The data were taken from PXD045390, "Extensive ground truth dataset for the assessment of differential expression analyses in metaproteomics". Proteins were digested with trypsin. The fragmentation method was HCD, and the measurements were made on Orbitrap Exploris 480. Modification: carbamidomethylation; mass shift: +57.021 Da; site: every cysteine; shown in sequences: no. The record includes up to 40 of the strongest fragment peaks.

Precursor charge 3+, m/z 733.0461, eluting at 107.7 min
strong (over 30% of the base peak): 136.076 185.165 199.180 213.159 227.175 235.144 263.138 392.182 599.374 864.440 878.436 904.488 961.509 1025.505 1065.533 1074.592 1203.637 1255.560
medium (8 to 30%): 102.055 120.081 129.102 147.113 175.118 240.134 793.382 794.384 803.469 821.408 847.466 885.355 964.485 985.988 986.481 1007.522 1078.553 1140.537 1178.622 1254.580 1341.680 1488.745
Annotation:
mz,ion
175.118,y1 +R
964.485,y8
1065.533,y9 +T
1178.622,y10 +I
1341.680,y11 +Y
1488.745,y12 +F
864.440,y15^2 +PAA
985.988,y17^2 +EN
227.175,b2 +LI
199.180,a2
240.134,PAA internal
102.055,imm(E)
120.081,imm(F)
136.076,imm(Y)
986.481,y17^2+i
ID: LIENPAAFYITFDNKEVGR, probable, 90%
PTMs: none
Calculated monoisotopic mass: 2196.1215 Da
Mass error: -2.3 ppm
Share of listed intensity explained: 35%
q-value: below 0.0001
Probably mixed in: VYELGGPEVLSFR, charge 2, m/z 733.39; its peaks: b2 263.138, b3 392.182, y7 847.466, y8 904.488, y9 961.509, y10 1074.592, y11 1203.637